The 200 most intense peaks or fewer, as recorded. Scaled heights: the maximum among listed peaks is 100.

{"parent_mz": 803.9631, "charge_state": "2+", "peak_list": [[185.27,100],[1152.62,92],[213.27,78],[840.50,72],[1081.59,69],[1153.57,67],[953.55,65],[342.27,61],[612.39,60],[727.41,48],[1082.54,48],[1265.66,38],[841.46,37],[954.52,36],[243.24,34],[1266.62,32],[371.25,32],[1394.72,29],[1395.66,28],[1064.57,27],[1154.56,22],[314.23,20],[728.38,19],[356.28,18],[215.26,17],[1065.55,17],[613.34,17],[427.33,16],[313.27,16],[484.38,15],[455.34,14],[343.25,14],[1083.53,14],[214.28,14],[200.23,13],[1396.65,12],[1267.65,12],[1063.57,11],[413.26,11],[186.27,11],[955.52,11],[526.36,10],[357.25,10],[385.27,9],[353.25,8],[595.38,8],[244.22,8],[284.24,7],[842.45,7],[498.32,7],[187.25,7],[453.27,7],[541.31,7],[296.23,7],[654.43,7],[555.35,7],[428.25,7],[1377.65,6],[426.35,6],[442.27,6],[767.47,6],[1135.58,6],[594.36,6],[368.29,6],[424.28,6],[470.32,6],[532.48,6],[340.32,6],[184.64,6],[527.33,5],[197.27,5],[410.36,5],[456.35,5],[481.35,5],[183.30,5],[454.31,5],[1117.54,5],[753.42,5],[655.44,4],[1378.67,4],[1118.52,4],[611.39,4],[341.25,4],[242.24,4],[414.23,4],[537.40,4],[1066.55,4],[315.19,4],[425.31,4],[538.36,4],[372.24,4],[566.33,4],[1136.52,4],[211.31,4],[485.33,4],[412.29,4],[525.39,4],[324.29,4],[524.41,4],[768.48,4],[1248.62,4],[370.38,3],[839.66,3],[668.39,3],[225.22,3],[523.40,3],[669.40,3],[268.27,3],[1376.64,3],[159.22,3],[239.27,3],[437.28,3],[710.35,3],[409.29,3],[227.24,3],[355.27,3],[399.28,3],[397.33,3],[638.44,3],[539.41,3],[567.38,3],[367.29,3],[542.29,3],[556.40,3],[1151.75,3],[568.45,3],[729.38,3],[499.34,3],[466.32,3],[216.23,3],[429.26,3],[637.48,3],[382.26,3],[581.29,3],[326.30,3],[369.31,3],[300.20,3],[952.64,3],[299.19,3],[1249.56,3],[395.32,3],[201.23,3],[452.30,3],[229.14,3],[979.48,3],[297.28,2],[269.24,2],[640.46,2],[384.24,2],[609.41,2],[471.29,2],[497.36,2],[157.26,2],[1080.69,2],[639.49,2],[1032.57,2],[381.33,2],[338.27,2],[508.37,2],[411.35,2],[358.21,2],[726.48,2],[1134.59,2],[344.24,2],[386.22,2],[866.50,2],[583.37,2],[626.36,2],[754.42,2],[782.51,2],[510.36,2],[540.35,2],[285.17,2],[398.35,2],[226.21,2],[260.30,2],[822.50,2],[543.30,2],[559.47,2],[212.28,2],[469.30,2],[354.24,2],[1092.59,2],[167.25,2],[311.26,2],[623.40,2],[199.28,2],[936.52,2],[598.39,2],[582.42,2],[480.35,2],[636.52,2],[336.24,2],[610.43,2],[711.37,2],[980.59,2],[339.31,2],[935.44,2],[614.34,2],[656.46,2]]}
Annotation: 371.25 y2, 484.38 y3, 612.39 y4, 727.41 y5, 840.50 y6, 953.55 y7, 1081.59 y8, 1152.62 y9, 1265.66 y10, 1394.72 y11, 213.27 b2, 342.27 b3, 455.34 b4, 526.36 b5, 654.43 b6, 767.47 b7, 353.25 y2-H2O, 466.32 y3-H2O, 594.36 y4-H2O, 595.38 y4-NH3, 710.35 y5-NH3, 822.50 y6-H2O, 936.52 y7-NH3, 1063.57 y8-H2O, 1064.57 y8-NH3, 324.29 b3-H2O, 437.28 b4-H2O, 508.37 b5-H2O, 314.23 a3, 427.33 a4, 498.32 a5, 185.27 a2 or y1, 159.22 imm. W, 372.24 y2 isotope, 456.35 b4 isotope, 485.33 y3 isotope, 613.34 y4 isotope, 728.38 y5 isotope, 768.48 b7 isotope, 841.46 y6 isotope, 954.52 y7 isotope, 1065.55 y8-NH3 isotope, 1082.54 y8 isotope, 1153.57 y9 isotope, 1266.62 y10 isotope, 1395.66 y11 isotope
Top hit: VLELAQLLDQIWR(+10)
Assignment confidence: very strong, 99%
PTMs: a heavy SILAC label on R13 | Elemental formula: C68[13C]6H121N15[15N]4O20 | Mass error: -0.1 ppm | Protein match: Cleavage and polyadenylation specificity factor subunit 2 (CPSF2, Q9P2I0) | Position in protein: 243-255 | Species: Homo sapiens | Neutral mass: 1605.912 Da

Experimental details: In terms of species, the sample is from Homo sapiens. Recorded on Orbitrap Fusion. Fragment masses are of low resolution, good to about 0.5 m/z.